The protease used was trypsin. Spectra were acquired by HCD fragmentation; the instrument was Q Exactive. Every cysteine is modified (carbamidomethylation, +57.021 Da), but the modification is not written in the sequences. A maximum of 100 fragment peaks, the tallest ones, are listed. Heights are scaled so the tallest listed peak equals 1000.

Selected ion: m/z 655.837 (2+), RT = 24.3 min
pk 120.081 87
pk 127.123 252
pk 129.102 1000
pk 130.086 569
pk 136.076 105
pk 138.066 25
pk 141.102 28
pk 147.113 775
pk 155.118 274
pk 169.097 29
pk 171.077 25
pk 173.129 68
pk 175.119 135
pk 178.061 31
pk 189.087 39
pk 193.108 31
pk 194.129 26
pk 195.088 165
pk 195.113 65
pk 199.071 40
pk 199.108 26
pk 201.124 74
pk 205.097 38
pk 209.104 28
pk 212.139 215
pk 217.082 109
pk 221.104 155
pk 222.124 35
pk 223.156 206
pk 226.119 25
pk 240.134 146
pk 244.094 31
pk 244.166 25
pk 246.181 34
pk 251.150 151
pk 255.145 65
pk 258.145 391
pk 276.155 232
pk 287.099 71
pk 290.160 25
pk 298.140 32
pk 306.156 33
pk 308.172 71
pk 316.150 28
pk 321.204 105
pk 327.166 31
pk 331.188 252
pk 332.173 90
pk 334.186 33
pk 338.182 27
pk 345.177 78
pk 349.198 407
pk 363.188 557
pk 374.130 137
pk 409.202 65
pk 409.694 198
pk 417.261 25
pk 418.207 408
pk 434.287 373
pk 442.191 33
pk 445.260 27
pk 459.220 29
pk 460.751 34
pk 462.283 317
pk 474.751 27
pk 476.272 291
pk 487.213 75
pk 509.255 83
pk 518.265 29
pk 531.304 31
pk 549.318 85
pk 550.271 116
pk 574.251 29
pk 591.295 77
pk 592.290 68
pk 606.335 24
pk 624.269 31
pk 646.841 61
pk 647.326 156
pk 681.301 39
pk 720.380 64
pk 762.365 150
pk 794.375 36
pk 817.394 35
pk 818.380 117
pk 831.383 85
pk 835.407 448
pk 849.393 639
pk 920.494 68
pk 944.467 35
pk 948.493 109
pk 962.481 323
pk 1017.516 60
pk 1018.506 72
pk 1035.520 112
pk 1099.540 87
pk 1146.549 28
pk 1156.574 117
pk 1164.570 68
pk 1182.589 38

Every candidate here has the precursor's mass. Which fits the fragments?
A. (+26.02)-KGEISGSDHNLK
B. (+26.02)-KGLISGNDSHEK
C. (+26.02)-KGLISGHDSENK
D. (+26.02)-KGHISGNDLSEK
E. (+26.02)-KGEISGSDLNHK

Option: D; peptide: (+26.02)-KGHISGNDLSEK. Matches (b and y ions) = 7 for A, 10 for B, 7 for C, 25 for D and 7 for E.

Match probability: 90%
Fragment matches:
* 129.10 = y1-H2O+
* 147.11 = y1+
* 849.39 = y8+
* 130.09 = y1-NH3+
* 363.19 = y3+
* 835.41 = b8+
* 418.21 = b8++
* 349.20 = b3+
* 258.15 = y2-H2O+
* 434.29 = a4+
* 962.48 = y9+
* 462.28 = b4+
* 476.27 = y4+
* 155.12 = b1+
* 127.12 = a1+
* 331.19 = b3-H2O+
* 276.16 = y2+
* 212.14 = b2+
* 223.16 = HI-CO internal
* 409.69 = b8-NH3++
* 195.09 = GH internal
* 647.33 = prec-NH3++
* 251.15 = HI internal
* 762.37 = y7+
* 374.13 = SGND internal
* 1156.57 = y11+
* 818.38 = b8-NH3+
* 550.27 = y10++
* 1035.52 = b10+
* 948.49 = b9+
* 217.08 = SE internal
* 321.20 = a3+
* 332.17 = b3-NH3+
* 1099.54 = y10+
* 549.32 = b5+
* 831.38 = y8-H2O+
* 509.26 = b10-H2O++
* 345.18 = y3-H2O+
* 591.30 = y5+
* 201.12 = IS internal
* 1018.51 = b10-NH3+
* 287.10 = GND internal
* 308.17 = GHI internal
* 173.13 = IS-CO internal
* 920.49 = a9+
* 1164.57 = b11+
* 195.11 = b2-NH3+
* 409.20 = b8-H2O++
* 720.38 = b7+
* 646.84 = prec-H2O++
* 1017.52 = b10-H2O+
* 199.07 = SE-H2O internal
* 189.09 = SE-CO internal
* 817.39 = b8-H2O+
* 944.47 = y9-H2O+
* 298.14 = DLS-H2O internal
* 531.30 = b5-H2O+
* 518.27 = b10++
* 1146.55 = b11-H2O+
* 316.15 = DLS internal
* 474.75 = b9++
* 338.18 = HIS internal
* 445.26 = b4-NH3+
* 194.13 = b2-H2O+
* 606.34 = b6+